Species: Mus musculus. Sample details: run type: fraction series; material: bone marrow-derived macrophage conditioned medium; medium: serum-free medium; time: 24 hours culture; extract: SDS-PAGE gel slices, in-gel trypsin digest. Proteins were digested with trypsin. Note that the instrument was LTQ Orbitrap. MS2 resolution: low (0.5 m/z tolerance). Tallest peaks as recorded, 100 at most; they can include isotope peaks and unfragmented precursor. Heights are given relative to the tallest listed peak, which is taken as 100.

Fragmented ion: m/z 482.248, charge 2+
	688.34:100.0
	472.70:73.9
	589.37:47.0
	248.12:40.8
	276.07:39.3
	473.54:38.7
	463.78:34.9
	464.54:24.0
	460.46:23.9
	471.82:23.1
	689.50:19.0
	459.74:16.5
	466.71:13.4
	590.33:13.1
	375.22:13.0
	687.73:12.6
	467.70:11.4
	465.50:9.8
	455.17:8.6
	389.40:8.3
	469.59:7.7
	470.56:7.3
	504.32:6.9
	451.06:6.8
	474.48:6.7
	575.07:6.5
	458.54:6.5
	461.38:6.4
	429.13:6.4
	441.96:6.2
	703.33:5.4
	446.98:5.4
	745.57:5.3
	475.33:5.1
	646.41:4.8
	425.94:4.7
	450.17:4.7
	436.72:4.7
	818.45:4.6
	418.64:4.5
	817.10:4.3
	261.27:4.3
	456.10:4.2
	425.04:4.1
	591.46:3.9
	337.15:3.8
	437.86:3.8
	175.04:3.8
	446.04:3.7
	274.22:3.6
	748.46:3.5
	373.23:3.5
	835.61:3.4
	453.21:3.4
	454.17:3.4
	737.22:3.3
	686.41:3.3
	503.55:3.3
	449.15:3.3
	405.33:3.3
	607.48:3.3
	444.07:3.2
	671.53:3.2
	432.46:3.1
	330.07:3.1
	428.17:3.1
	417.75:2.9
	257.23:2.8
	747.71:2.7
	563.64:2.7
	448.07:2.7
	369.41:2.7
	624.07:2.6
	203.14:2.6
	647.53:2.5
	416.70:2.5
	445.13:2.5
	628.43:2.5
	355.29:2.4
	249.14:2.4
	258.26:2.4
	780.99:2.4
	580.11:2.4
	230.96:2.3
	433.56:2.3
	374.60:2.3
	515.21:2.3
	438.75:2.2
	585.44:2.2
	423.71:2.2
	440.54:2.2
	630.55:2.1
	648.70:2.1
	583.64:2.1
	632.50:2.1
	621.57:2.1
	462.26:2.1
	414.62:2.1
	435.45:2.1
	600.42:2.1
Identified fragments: [(261.27, "y2 +NK"), (389.40, "y3 +Q"), (460.46, "y4 +A"), (589.37, "y5 +E"), (688.34, "y6 +V"), (276.07, "b2 +[Carbamidomethyl]-AF"), (375.22, "b3 +V"), (504.32, "b4 +E"), (703.33, "b6 +AQ"), (686.41, "b6-NH3"), (248.12, "a2"), (461.38, "y4 M+1"), (590.33, "y5 M+1"), (689.50, "y6 M+1")]
Possible identities:
* [Carbamidomethyl]-AFVEAQNK 0.80
* another sequence or form 0.20